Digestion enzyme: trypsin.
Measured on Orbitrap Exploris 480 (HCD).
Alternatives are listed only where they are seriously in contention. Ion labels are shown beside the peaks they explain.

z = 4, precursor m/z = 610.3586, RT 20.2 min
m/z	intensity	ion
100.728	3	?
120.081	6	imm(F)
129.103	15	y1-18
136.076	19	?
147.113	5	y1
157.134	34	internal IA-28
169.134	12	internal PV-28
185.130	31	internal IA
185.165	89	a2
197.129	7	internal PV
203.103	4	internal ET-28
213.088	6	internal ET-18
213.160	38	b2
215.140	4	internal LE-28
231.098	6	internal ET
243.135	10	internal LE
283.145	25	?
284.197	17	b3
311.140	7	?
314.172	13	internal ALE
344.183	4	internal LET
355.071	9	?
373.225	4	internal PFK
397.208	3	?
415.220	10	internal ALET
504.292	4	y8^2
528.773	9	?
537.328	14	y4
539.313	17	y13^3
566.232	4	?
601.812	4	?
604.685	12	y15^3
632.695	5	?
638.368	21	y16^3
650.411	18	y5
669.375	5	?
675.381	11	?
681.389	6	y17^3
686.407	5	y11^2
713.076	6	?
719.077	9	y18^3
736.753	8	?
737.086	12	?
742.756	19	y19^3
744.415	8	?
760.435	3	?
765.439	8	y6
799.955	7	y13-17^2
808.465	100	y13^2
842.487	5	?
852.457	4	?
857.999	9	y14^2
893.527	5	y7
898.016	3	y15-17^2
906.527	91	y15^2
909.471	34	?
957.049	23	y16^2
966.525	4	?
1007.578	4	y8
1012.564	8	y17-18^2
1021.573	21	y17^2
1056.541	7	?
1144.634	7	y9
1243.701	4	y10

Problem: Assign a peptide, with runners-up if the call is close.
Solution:
  VIALETPVPFKVHNKDLPHRK	99%

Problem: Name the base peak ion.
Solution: m/z 808.465 = y13^2; the last 13 residues (PFKVHNKDLPHRK), charge 2+.

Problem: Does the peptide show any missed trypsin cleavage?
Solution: The peptide has 3, after K11, K15 and R20.

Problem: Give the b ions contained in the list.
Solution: b2 and b3.